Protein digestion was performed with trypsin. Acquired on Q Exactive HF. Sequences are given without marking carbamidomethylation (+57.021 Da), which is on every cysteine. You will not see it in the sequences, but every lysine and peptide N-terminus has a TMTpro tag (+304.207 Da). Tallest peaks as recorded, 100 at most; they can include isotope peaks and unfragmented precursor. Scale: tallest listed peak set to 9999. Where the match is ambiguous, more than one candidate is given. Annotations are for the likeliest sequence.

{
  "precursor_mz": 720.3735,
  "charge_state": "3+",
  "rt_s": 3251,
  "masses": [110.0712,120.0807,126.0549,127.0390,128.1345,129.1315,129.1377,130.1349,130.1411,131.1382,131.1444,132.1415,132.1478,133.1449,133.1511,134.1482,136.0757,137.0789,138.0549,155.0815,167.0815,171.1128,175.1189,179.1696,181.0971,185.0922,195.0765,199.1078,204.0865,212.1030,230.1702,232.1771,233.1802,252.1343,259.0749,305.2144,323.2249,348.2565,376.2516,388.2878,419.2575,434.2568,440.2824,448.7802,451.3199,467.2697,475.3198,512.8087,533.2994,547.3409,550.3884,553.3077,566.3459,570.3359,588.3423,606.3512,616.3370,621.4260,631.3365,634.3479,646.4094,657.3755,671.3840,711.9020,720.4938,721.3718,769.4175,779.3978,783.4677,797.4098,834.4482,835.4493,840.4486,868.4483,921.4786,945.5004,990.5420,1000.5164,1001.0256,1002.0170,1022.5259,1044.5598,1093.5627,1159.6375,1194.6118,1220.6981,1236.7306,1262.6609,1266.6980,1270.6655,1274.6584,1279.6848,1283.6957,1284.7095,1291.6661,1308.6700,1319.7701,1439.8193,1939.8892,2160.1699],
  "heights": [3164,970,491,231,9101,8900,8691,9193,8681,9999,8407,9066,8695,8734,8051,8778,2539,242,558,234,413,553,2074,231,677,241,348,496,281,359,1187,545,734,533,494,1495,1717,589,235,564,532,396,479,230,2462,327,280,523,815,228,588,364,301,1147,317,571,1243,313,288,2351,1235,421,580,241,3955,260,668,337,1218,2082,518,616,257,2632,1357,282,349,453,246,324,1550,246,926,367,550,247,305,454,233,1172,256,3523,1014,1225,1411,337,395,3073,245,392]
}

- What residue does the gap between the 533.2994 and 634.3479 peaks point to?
  It works out to 101.0485, which fits threonine (T) (residue mass 101.0477).

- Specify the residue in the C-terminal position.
  Arginine, R.

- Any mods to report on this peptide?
  No, none.

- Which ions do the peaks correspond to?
  y1 +R	175.1189
y5	570.3359
y6 +T	671.3840
y7 +Y	834.4482
y8 +S	921.4786
y9 +T	1022.5259
y10 +A	1093.5627
y11 +T	1194.6118
y12 +P	1291.6661
b1 +N	419.2575
b2 +N	533.2994
b3 +T	634.3479
b4 +Y	797.4098
b5 +A	868.4483
y5-NH3	553.3077
b3-H2O	616.3370
b4-H2O	779.3978
a3	606.3512
a4	769.4175
a5	840.4486
Y immonium	136.0757
cleaved tag	305.2144
tag reporter	128.1345
tag reporter	129.1315
tag reporter	129.1377
tag reporter	130.1349
tag reporter	130.1411
tag reporter	131.1382
tag reporter	131.1444
tag reporter	132.1415
tag reporter	132.1478
tag reporter	133.1449
tag reporter	133.1511
tag reporter	134.1482
Y immonium 13C	137.0789

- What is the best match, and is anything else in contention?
  NNTYAPTATSYTPNLAR [almost certain]

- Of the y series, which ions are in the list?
  y1, y5, y6, y7, y8, y9, y10, y11 and y12.

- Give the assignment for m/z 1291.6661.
  m/z 1291.6661 is labelled y12, which refers to the last 12 residues (PTATSYTPNLAR), charge 1+.